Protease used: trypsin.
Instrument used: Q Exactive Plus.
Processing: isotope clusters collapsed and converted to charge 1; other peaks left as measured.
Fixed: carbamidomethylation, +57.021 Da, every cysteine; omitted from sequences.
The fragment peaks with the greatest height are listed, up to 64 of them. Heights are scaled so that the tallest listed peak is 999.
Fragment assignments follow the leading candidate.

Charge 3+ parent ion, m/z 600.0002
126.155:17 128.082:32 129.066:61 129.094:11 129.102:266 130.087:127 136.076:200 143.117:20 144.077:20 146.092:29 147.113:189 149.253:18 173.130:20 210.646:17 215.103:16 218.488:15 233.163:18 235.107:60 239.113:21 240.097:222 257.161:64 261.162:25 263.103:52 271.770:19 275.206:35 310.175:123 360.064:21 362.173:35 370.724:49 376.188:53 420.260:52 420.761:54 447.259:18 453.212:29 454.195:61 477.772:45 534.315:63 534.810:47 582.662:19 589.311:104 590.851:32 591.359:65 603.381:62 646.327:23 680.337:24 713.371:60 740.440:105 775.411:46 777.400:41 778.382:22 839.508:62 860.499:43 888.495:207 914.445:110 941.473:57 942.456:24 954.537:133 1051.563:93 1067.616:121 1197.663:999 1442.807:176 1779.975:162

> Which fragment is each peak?
y1+ +K	147.113
y2+ +K	275.206
y5+ +NTI	603.381
y6+ +H	740.440
y6++	370.724
y7+ +V	839.508
y7++	420.260
y8+ +D	954.537
y8++	477.772
y9+ +L	1067.616
y9++	534.315
y10++ +L	590.851
y12+ +DF	1442.807
y1-H2O+	129.102
y1-NH3+	130.087
b2-H2O+	239.113
b2-NH3+	240.097
b4-H2O+	453.212
b4-NH3+	454.195
b8-H2O+	941.473
b8-NH3+	942.456
b10-H2O++	589.311
b11-H2O++	646.327
VDF internal	362.173
DFL internal	376.188
y7++ isotope	420.761

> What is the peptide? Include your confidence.
QQVDFLLDVHNTIKK 0.99

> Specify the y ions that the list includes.
y1, y2, y5, y6, y7, y8, y9, y10 and y12.

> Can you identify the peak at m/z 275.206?
m/z 275.206 is identified as y2+, representing the last 2 residues (KK), charge 1+.

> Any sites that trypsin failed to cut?
Missed cleavages: 1; C-terminal to K14.